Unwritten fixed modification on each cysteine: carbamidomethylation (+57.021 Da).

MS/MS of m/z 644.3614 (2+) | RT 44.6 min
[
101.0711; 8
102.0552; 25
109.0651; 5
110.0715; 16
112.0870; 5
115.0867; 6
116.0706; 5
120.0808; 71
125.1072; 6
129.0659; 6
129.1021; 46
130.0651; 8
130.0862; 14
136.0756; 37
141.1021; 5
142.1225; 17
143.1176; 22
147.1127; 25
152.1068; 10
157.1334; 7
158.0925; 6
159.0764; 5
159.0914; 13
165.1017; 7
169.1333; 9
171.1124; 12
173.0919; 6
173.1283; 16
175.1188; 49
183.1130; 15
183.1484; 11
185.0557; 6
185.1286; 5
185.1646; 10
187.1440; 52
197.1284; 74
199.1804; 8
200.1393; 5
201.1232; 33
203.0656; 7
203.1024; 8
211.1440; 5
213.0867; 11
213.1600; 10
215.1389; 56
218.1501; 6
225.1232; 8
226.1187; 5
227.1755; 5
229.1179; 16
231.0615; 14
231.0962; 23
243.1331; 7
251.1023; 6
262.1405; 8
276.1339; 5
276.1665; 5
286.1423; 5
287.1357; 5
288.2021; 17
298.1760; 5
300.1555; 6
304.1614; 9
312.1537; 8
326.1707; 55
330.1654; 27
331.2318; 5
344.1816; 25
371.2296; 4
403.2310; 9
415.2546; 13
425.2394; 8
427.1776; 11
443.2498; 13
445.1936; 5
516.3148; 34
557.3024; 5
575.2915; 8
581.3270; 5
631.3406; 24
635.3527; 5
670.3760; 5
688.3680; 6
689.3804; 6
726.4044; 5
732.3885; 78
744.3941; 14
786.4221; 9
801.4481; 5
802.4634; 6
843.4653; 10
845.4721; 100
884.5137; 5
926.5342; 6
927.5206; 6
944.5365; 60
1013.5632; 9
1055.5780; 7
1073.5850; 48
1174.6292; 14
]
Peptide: LTEVLTDLVER
Confidence: 0.99
Alternative assignments: none close
Modified residues: none
Precursor mass error: +0.1 ppm
Explained intensity: 58%
Bond coverage: 10 of 10
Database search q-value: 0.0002
Precursor neutral mass: 1286.708 Da
Order not shown by the fragments: none
Annotation: 175.1188 = y1 +R | 304.1614 = y2 +E | 403.2310 = y3 +V | 516.3148 = y4 +L | 631.3406 = y5 +D | 732.3885 = y6 +T | 845.4721 = y7 +L | 944.5365 = y8 +V | 1073.5850 = y9 +E | 1174.6292 = y10 +T | 215.1389 = b2 +LT | 344.1816 = b3 +E | 443.2498 = b4 +V | 158.0925 = y1-NH3 | 287.1357 = y2-NH3 | 926.5342 = y8-H2O | 927.5206 = y8-NH3 | 1055.5780 = y9-H2O | 197.1284 = b2-H2O | 326.1707 = b3-H2O | 425.2394 = b4-H2O | 187.1440 = a2 | 415.2546 = a4 | 635.3527 = parent-H2O 2+ | 185.1646 = int. VL-CO | 201.1232 = int. EV-CO | 203.1024 = int. TE-CO | 213.0867 = int. TE-H2O | 213.1600 = int. VL | 229.1179 = int. EV | 231.0962 = int. TE | 312.1537 = int. TEV-H2O | 330.1654 = int. TEV | 102.0552 = immonium E | 112.0870 = immonium R-NH3

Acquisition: The sample material stems from Nicotiana benthamiana. Recorded for this sample: material: leaf GFP affinity capture eluate; extract: GFP-Trap pull-down, in-gel trypsin digest. Enzymatic digestion was performed using trypsin. Instrument for these spectra: Q Exactive.